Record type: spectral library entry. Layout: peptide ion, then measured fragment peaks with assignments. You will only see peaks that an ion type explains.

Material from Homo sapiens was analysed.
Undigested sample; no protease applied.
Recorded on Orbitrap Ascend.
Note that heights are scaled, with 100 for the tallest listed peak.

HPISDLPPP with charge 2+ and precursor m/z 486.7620
110.071 : 3 [imm. H]
116.071 : 4 [y1+]
195.113 : 2 [y2-H2O+]
207.124 : 1 [a2+]
213.124 : 62 [y2+]
217.107 : 2 [b2-H2O+]
235.119 : 12 [b2+]
310.177 : 36 [y3+]
330.193 : 5 [b3-H2O+]
348.203 : 2 [b3+]
413.203 : 4 [internal PISD]
526.287 : 4 [internal PISDL]
532.252 : 17 [b5-H2O+]
550.262 : 16 [b5+]
623.344 : 1 [internal PISDLP]
635.352 : 16 [a6+]
645.336 : 27 [b6-H2O+]
663.347 : 100 [b6+]
732.407 : 5 [a7+]
742.390 : 5 [b7-H2O+]
760.400 : 18 [b7+]
Match confidence: 0.99

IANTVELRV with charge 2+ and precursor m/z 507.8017
157.134 : 23 [a2+]
274.188 : 4 [y2+]
299.173 : 7 [b3+]
370.246 : 15 [y3-NH3+]
387.272 : 13 [y3+]
400.221 : 5 [b4+]
407.228 : 7 [y7-NH3++]
516.315 : 36 [y4+]
615.382 : 31 [y5+]
716.438 : 35 [y6+]
812.464 : 9 [y7-H2O+]
813.453 : 13 [y7-NH3+]
830.474 : 100 [y7+]
884.481 : 15 [y8-NH3+]
901.510 : 62 [y8+]
Match confidence: 0.99